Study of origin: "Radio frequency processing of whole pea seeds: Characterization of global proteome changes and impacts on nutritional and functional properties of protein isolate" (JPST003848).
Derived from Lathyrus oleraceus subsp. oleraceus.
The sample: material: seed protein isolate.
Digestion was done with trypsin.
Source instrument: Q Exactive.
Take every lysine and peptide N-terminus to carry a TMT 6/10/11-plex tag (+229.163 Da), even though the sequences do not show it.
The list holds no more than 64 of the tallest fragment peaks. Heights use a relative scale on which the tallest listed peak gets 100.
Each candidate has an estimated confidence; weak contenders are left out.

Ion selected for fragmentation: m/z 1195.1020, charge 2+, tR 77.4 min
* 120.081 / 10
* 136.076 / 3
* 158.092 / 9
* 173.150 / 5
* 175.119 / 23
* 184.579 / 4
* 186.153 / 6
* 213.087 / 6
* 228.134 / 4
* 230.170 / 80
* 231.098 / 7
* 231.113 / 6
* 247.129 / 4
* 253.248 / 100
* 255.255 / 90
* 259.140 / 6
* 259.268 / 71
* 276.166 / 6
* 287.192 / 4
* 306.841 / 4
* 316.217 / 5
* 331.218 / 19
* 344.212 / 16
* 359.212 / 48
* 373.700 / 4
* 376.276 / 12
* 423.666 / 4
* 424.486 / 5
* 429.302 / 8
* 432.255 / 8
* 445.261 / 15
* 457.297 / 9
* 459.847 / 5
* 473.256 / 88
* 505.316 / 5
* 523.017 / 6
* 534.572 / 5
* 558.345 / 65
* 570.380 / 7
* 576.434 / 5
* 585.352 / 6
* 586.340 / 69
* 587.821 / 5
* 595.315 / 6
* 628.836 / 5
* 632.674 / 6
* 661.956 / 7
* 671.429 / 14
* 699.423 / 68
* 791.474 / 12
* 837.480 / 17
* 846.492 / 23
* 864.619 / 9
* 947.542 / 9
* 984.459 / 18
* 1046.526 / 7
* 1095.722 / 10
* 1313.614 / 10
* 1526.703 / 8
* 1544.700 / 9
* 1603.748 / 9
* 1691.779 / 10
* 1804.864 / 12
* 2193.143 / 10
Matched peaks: 120.081 (imm. F); 136.076 (imm. Y); 158.092 (y_1-17); 175.119 (y_1); 213.087 (internal TE-18); 228.134 (internal NL); 230.170 (cleaved tag); 231.098 (internal TE); 259.140 (y_2-17); 276.166 (y_2); 331.218 (a_1); 359.212 (b_1); 432.255 (y_4); 445.261 (a_2); 473.256 (b_2); 558.345 (a_3); 586.340 (b_3); 595.315 (y_5); 671.429 (a_4); 699.423 (b_4); 846.492 (b_5); 947.542 (b_6); 984.459 (y_9); 1313.614 (y_12)
Peptide: ENLLFTEVTEGMNSYGVTR
Certainty: confident, 99%
Modified residues: only the fixed ones
Molecular formula: C101[13C]4H166N25[15N]O35S
Calculated monoisotopic mass: 2388.1834 Da
Mass error: +2.5 ppm
Share of listed intensity explained: 54%
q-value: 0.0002
Organism: Pisum sativum
Neutral mass: 2388.189 Da
Stretches of unproven order: V8-E10, G11-S14, G16-V17